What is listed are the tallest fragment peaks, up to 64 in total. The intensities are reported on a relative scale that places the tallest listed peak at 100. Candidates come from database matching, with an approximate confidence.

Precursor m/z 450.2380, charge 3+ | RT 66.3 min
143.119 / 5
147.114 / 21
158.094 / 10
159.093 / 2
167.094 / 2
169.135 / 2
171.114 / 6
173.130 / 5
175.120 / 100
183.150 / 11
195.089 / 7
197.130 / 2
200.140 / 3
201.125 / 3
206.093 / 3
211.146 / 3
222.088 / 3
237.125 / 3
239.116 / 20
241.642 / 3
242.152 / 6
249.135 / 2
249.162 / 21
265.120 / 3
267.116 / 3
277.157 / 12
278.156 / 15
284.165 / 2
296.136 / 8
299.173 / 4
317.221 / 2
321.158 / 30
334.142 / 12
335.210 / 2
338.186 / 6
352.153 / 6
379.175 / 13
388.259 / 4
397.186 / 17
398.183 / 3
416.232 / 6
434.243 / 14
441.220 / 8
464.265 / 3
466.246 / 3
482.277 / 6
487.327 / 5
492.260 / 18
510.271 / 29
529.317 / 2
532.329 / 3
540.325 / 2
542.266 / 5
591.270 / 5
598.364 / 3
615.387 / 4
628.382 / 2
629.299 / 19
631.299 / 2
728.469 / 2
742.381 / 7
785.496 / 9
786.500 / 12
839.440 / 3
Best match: THGTIPLSTYMK
Chance of being right: 99%
Not ruled out: n/a
Mods: none
Elemental formula: C60H97N15O18S
Error: +4.8 ppm
Intensity explained: 37%
Cleavages seen: 10 of 11
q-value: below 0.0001
Source protein: Large ribosomal subunit protein eL21 (RpL21, Q5UAR8)
Organism: Bombyx mori
Order not shown by the fragments: T1-H2
Assignments: 147.11 is y1; 239.12 is b2; 278.16 is y2; 296.14 is b3; 334.14 is internal STY-H2O; 352.15 is internal STY; 379.18 is b4-H2O; 397.19 is b4; 441.22 is y3; 482.28 is a5; 492.26 is b5-H2O; 510.27 is b5; 542.27 is y4; 629.30 is y5; 742.38 is y6; 839.44 is y7
Likely co-fragmented peptide: IGLQVAAVK (2+), giving 171.11 is b2; 317.22 is y3; 388.26 is y4; 487.33 is y5; 615.39 is y6; 728.47 is y7; 785.50 is y8

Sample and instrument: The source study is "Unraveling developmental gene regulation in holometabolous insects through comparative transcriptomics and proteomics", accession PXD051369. Sample: Bombyx mori. Cryo-milled whole animals lysed in LDS/DTT, short NuPAGE gel run, in-gel trypsin digestion, C18 StageTips; 50 cm C18 nanoLC, Orbitrap Exploris 480, positive mode, top-20 DDA; MaxQuant LFQ. Sample conditions: material: whole animal; time: egg, freshly laid (white); stage: egg. The sample was digested using trypsin. The instrument in this experiment was Orbitrap Exploris 480; ions were fragmented by HCD.